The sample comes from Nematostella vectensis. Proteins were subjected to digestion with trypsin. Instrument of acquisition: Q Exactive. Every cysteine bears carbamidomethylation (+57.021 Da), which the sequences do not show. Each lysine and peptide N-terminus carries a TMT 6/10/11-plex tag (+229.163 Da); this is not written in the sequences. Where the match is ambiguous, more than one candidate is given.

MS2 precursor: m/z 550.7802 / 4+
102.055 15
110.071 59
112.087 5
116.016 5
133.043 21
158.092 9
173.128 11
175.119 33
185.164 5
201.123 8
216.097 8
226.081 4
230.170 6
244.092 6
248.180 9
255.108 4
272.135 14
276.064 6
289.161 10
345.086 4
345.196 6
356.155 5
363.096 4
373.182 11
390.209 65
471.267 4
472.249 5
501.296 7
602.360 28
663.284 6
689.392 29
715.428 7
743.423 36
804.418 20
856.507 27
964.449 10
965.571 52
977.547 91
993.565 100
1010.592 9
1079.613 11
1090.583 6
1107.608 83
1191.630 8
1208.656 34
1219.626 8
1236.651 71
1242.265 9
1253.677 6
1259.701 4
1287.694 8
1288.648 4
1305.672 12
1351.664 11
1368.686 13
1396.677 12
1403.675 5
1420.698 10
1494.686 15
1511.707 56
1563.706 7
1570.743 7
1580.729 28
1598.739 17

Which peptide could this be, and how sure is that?
DRLEIHNECDSLVTNR
ID confidence: near certain

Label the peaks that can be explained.
immonium E 102.055, immonium H 110.071, immonium R-NH3 112.087, immonium C(cam) 133.043, y1-NH3 158.092, int(SL-CO) 173.128, y1 175.119, int(SL) 201.123, int(TN) 216.097, int(NE-H2O) 226.081, intact tag 230.170, int(NE) 244.092, y2-NH3 272.135, int(CD) 276.064, y2 289.161, int(CDS-H2O) 345.086, b1 345.196, int(CDS) 363.096, y3-NH3 373.182, y3 390.209, y4-H2O 471.267, y4-NH3 472.249, b2 501.296, y5 602.360, y6 689.392, a4 715.428, b4 743.423, y7 804.418, b5 856.507, y8 964.449, a6 965.571, b6 993.565, a7 1079.613, b7-NH3 1090.583, b7 1107.608, a8 1208.656, b8-NH3 1219.626, b8 1236.651, a9 1368.686, b9 1396.677, b10-NH3 1494.686, b10 1511.707, a11 1570.743, b11-H2O 1580.729, b11 1598.739

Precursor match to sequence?
theoretical_mz=550.7799; error=+0.5 ppm.

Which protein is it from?
Perlecan-like protein (NEMVEDRAFT_v1g213715, A7SKK7), residues 146 to 161.

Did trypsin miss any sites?
1 missed, following R2.

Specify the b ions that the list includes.
b1, b2, b4, b5, b6, b7, b8, b9, b10 and b11.